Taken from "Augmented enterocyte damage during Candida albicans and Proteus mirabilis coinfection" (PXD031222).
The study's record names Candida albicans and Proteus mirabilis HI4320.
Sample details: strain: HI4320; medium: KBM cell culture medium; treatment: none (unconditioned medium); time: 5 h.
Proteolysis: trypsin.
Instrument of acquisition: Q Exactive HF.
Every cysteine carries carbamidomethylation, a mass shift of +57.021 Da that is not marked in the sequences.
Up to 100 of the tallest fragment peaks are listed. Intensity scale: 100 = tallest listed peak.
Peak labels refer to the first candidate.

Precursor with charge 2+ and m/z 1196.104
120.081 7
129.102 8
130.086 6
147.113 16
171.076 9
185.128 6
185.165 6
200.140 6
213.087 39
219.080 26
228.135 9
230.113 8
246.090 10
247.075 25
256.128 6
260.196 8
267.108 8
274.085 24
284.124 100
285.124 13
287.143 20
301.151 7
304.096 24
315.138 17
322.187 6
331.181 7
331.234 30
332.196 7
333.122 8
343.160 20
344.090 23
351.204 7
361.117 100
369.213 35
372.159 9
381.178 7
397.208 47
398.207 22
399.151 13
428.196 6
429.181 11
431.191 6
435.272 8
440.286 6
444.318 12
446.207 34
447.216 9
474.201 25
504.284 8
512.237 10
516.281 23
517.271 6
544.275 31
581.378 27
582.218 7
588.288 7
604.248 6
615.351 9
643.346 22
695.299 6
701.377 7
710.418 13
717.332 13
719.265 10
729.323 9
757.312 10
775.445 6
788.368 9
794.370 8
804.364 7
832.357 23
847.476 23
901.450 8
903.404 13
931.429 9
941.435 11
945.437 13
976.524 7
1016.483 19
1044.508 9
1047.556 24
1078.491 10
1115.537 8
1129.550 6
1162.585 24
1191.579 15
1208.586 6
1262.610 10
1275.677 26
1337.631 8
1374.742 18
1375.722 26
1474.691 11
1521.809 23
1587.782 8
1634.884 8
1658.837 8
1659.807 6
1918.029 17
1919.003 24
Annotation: y_1 +K 147.113 | y_2 +I 260.196 | y_3 +A 331.234 | y_4 +I 444.318 | y_5 +H 581.378 | y_6 +E 710.418 | y_7 +H 847.476 | y_8 +E 976.524 | y_9 +A 1047.556 | y_10 +D 1162.585 | y_11 +I 1275.677 | y_12 +V 1374.742 | y_13 +F 1521.809 | y_14 +L 1634.884 | b_2 +DM 247.075 | b_3 +G 304.096 | b_4 +G 361.117 | b_5 +L 474.201 | b_8 +PDA 757.312 | y_1-H2O 129.102 | y_1-NH3 130.086 | a_2 219.080 | a_4 333.122 | a_5 446.207 | a_8 729.323 | internal GGL 228.135 | internal MGG 246.090 | internal PDA 284.124 | internal HIA 322.187 | internal ALF 332.196 | internal LPDA 397.208 | internal HIAI 435.272 | internal PDALF 544.275 | internal PDALFV 643.346 | immonium F 120.081
Top candidate: DMGGLPDALFVIDAEHEHIAIK
Conf.: 0.99
Competing matches: none found
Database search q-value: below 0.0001; Neutral mass: 2390.193 Da; Residues the ladder does not order: D1-M2, P6-A8